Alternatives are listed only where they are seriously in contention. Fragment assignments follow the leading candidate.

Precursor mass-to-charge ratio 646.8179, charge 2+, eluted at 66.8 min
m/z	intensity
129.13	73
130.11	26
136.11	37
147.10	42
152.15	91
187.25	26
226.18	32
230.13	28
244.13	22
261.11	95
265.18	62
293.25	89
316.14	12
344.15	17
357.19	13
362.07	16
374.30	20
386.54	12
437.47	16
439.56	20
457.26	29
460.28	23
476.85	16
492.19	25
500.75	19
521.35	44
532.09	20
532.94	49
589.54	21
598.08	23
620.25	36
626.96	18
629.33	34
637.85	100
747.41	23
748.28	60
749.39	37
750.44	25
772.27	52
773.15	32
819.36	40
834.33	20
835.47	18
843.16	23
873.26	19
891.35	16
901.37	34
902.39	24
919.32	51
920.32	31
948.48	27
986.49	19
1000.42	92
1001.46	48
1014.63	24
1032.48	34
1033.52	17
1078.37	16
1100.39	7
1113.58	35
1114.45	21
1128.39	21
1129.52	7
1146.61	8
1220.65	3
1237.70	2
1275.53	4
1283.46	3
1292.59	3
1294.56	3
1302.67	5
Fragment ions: 637.85 (precursor-H2O++); 261.11 (y2); 1000.42 (y8); 152.15 (a1); 293.25 (b2); 129.13 (y1-H2O); 265.18 (a2); 772.27 (b6); 919.32 (b7); 1001.46 (y8 iso1); 521.35 (y4); 147.10 (y1); 136.11 (imm. Y); 1113.58 (y9); 901.37 (b7-H2O); 1032.48 (b8); 773.15 (b6 iso1); 920.32 (b7 iso1); 457.26 (y7++); 460.28 (b7++); 244.13 (y2-NH3); 1114.45 (y9 iso1); 374.30 (y3); 500.75 (y8++); 1033.52 (b8 iso1); 891.35 (a7); 357.19 (y3-NH3); 1146.61 (b9)
Best hit: [Acetyl]-HLSYNDFINK - very weak
Observed mass: 1291.621 Da

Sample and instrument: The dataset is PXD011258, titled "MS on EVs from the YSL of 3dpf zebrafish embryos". The origin of the sample is Danio rerio. Embryos dissociated with collagenase I; exosomes isolated from supernatant by ultracentrifugation; GFP-trap enrichment; nanoLC C18 100 min gradient on Orbitrap Fusion, HCD with ion trap MS2. Experimental condition: material: extracellular vesicles. Digestion was done with trypsin. Note that the data were acquired on LTQ Orbitrap with HCD fragmentation. Fragment tolerance: 0.5 m/z.